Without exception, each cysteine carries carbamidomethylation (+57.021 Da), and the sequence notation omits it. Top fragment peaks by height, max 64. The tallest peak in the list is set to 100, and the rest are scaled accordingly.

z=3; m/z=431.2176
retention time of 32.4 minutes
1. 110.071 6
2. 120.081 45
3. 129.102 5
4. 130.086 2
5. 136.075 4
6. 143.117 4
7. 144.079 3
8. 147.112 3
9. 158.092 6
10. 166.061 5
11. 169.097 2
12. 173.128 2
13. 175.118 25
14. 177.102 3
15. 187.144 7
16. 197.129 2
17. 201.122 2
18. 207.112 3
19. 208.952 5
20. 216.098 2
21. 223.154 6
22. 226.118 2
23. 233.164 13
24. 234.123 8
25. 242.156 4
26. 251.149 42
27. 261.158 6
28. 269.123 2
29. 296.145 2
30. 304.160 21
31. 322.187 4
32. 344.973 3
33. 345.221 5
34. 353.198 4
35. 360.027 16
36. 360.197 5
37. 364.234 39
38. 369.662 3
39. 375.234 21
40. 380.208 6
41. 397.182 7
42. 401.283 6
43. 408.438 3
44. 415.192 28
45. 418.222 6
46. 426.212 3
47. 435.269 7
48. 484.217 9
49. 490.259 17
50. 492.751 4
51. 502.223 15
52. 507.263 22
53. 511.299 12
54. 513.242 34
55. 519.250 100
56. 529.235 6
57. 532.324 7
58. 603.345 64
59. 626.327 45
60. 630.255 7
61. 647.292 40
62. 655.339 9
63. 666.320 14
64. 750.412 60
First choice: IHLFDFSQER (prob. 0.99)
Chemical formula: C59H86N16O17
Theoretical neutral mass: 1290.6357 Da
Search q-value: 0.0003
Order taken from the database: I1-H2, S7-Q8
Assignments: 110.07 [imm. H] | 120.08 [imm. F] | 158.09 [y1-NH3] | 175.12 [y1] | 216.10 [int. SQ] | 223.15 [a2] | 233.16 [int. LF-CO] | 251.15 [b2] | 261.16 [int. LF] | 304.16 [y2] | 364.23 [b3] | 415.19 [y3-NH3] | 502.22 [y4-NH3] | 511.30 [b4] | 513.24 [int. HLFD] | 519.25 [y4] | 626.33 [b5] | 666.32 [y5]

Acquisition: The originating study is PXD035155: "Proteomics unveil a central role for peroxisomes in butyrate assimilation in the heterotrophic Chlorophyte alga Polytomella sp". The specimen is from Polytomella sp. SAG 198.80. Experimental condition: strain: SAG 198.80; material: cells; medium: HBP medium with butyrate (1 gC/L); time: exponential growth phase. Proteins were subjected to digestion with trypsin. Instrument: Q Exactive HF.